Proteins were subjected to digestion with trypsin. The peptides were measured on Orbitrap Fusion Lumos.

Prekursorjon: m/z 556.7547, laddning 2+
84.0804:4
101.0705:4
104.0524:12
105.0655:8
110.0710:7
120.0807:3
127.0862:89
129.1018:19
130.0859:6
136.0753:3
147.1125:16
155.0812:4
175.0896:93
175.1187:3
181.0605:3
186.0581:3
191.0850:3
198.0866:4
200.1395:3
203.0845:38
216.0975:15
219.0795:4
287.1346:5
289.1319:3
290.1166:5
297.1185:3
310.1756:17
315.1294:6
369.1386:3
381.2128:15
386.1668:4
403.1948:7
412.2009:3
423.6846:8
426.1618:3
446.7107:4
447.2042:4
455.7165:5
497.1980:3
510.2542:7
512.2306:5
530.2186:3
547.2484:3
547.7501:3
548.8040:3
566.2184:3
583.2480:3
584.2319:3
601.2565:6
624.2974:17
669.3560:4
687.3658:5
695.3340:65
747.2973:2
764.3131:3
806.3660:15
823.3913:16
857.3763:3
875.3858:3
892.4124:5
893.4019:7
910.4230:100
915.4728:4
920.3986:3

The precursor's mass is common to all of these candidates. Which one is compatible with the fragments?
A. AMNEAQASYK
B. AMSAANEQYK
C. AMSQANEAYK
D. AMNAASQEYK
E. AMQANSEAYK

It is C, AMSQANEAYK. The number of matched b and y ions is 5 for A, 8 for B, 12 for C, 5 for D and 7 for E.

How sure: 99%
Marked peaks: 910.4230 y8, 175.0896 a2, 695.3340 y6, 203.0845 b2, 129.1018 y1-H2O, 310.1756 y2, 624.2974 y5, 823.3913 y7, 147.1125 y1, 381.2128 y3, 806.3660 y7-NH3, 216.0975 SQ internal, 104.0524 M immonium, 510.2542 y4, 893.4019 y8-NH3, 403.1948 y7-H2O^2+, 315.1294 ANE internal, 130.0859 y1-NH3, 892.4124 y8-H2O, 455.7165 y8^2+, 287.1346 SQA internal, 512.2306 y9-H2O^2+, 290.1166 b3, 84.0804 K-NH3 immonium, 219.0795 MS internal, 386.1668 ANEA internal, 198.0866 SQ-H2O internal, 446.7107 y8-H2O^2+, 447.2042 y8-NH3^2+, 101.0705 Q immonium, 547.7501 parent-H2O^2+, 136.0753 Y immonium, 191.0850 MS-CO internal, 297.1185 ANE-H2O internal, 412.2009 y7^2+